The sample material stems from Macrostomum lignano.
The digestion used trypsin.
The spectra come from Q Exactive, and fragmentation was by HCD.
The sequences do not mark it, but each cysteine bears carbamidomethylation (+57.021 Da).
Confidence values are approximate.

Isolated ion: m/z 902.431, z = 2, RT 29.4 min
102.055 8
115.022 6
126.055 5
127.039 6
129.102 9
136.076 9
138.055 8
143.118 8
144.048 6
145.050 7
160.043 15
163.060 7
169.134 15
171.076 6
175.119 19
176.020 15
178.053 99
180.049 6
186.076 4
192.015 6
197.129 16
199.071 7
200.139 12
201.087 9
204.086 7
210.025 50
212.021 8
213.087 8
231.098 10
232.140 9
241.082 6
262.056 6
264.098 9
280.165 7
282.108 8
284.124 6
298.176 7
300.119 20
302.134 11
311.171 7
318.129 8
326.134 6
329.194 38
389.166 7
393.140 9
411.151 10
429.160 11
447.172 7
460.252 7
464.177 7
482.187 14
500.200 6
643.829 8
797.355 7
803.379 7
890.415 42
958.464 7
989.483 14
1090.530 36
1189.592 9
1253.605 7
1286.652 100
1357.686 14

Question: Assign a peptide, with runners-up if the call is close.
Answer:
1. ESTEAPVTVSCSNLPGR [very strong]

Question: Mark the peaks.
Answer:
102.055 → a1
169.134 → internal PV-28
175.119 → y1
197.129 → internal PV
199.071 → b2-18
201.087 → internal EA
213.087 → internal TE-18
231.098 → internal TE
232.140 → y2
280.165 → internal PVT-18
284.124 → internal TEA-18
298.176 → internal PVT
300.119 → b3-18
302.134 → internal TEA
318.129 → b3
329.194 → y3
389.166 → internal STEA
429.160 → b4-18
447.172 → b4
500.200 → b5-18
643.829 → y12^2+
803.379 → y7
890.415 → y8
989.483 → y9
1090.530 → y10
1189.592 → y11
1286.652 → y12
1357.686 → y13

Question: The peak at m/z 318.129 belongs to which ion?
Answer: The peak at m/z 318.129 is b3: the first 3 residues (EST), charge 1+.

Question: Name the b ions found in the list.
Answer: b3 and b4.